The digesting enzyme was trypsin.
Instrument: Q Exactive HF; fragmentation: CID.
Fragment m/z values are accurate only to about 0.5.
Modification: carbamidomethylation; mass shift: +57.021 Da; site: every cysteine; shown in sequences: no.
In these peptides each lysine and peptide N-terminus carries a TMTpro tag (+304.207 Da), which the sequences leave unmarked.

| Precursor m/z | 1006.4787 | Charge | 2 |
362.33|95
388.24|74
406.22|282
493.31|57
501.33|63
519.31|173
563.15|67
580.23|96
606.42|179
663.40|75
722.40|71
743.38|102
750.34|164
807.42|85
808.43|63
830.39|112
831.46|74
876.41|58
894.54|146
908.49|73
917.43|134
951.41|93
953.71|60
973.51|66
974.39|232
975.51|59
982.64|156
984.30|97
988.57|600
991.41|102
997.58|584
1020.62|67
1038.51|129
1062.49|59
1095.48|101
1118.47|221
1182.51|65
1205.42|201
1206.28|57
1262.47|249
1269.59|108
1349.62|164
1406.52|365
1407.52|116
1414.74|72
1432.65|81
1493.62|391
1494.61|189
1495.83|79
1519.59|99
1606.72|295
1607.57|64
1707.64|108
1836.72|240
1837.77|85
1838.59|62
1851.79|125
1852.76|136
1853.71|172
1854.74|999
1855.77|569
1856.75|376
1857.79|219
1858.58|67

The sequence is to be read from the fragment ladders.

In neutral form, the 2+ precursor at m/z 1006.4787 has a mass of 2010.943 Da.

Beginning at water plus a proton (19.018), read the y ions from the C-terminus:
y 493.31: +474.29 = a gap of unknown composition
y 580.23: +86.92 = S
y 743.38: +163.15 = Y
y 830.39: +87.01 = S
y 917.43: +87.04 = S
y 974.39: +56.96 = G
y 1118.47: +144.08 = a gap, perhaps G + S
y 1205.42: +86.95 = S
y 1262.47: +57.05 = G
y 1349.62: +87.15 = S
y 1406.52: +56.90 = G
y 1493.62: +87.10 = S
y 1606.72: +113.10 = L/I
How far from the last y ion to MH+? 405.23 = T with the terminal +304.21

b-ion ladder, read starting at the N-terminus, from a single proton (1.007):
b1 406.22: +405.21 = T with the terminal +304.21
b2 519.31: +113.09 = L/I
b3 606.42: +87.11 = S
b4 663.40: +56.98 = G
b5 750.34: +86.94 = S
b6 807.42: +57.08 = G
b7 894.54: +87.12 = S
b8 951.41: +56.87 = G
b9 1038.51: +87.10 = S
b10 1095.48: +56.97 = G
b11 1182.51: +87.03 = S
b12 1269.59: +87.08 = S
b13 1432.65: +163.06 = Y
b14 1519.59: +86.94 = S
Difference between MH+ less water and the last b ion: 474.35 = a gap of unknown composition

Sequence with mass gaps: TLSGSGSGSGSSYS(474.29 Da). L is written for L/I.

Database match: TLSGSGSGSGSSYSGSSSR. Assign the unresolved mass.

Gap 474.29 -> GSSSR (474.219)
Calculated mass 2010.941 Da; observed 2010.943 Da.

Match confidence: 0.99
Peaks accounted for:
- b1, 406.22
- y5, 493.31
- b2-18, 501.33
- b2, 519.31
- y6-17, 563.15
- y6, 580.23
- b3, 606.42
- b4, 663.40
- a5, 722.40
- y7, 743.38
- b5, 750.34
- b6, 807.42
- y8, 830.39
- y8+i, 831.46
- b7-18, 876.41
- b7, 894.54
- y9, 917.43
- b8, 951.41
- y10, 974.39
- y10+i, 975.51
- p-18^2, 997.58
- b9-18, 1020.62
- b9, 1038.51
- b10, 1095.48
- y12, 1118.47
- b11, 1182.51
- y13, 1205.42
- y13+i, 1206.28
- y14, 1262.47
- b12, 1269.59
- y15, 1349.62
- y16, 1406.52
- y16+i, 1407.52
- b13-18, 1414.74
- b13, 1432.65
- y17, 1493.62
- y17+i, 1494.61
- b14, 1519.59
- y18, 1606.72
- y18+i, 1607.57